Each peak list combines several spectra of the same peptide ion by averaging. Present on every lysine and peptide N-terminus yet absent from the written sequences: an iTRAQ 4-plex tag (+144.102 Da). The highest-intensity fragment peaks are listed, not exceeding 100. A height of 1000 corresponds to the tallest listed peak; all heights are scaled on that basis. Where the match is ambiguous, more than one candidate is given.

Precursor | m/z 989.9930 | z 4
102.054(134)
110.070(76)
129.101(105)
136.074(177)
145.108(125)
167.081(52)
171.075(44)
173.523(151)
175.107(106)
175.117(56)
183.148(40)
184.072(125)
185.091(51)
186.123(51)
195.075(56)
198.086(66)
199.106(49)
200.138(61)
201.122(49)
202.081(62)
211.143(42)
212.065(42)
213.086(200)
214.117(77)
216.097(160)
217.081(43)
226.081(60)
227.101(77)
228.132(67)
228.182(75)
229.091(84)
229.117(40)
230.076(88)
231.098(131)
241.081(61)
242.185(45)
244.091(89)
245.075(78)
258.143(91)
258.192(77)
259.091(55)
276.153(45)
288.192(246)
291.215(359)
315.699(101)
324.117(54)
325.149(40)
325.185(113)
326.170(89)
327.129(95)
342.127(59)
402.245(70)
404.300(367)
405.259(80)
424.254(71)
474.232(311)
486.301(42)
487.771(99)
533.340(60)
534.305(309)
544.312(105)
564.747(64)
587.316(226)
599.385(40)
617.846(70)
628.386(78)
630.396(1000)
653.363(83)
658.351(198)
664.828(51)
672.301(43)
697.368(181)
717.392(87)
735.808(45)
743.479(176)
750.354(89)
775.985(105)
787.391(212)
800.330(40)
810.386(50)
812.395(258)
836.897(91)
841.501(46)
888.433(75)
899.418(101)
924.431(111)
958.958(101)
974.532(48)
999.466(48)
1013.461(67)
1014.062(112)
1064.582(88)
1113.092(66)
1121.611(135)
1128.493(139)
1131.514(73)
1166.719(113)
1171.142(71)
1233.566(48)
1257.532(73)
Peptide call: LFEYDSNDEETEVNTSEENEKPLNVLPEIK
Estimated probability: 99%
Runners-up: none found
Molecular formula: C164[13C]9H270N39[15N]3O63 | Theoretical neutral mass: 3955.9428 Da | Share of listed intensity explained: 44% | Cleavages seen: 20 of 29 | Order not shown by the fragments: E10-E12, S16-E18, N19-K21, P22-V25
Fragment matches:
y1	291.215
y2	404.300
y3	533.340
y4	630.396
y4(2+)	315.699
y5	743.479
y9	1166.719
y12(2+)	841.501
y15(2+)	1014.062
y16(2+)	1064.582
y17(2+)	1121.611
y18(2+)	1171.142
b1	258.192
b2	405.259
b3	534.305
b4	697.368
b5	812.395
b6	899.418
b7	1013.461
b8	1128.493
b9	1257.532
y11-17(2+)	775.985
y17-17(2+)	1113.092
PLN internal	325.185
PLNV internal	424.254
immonium E	102.054
immonium Y	136.074
intact tag	145.108

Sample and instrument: The analysed material came from Plasmodium falciparum. Acquired with HCD fragmentation.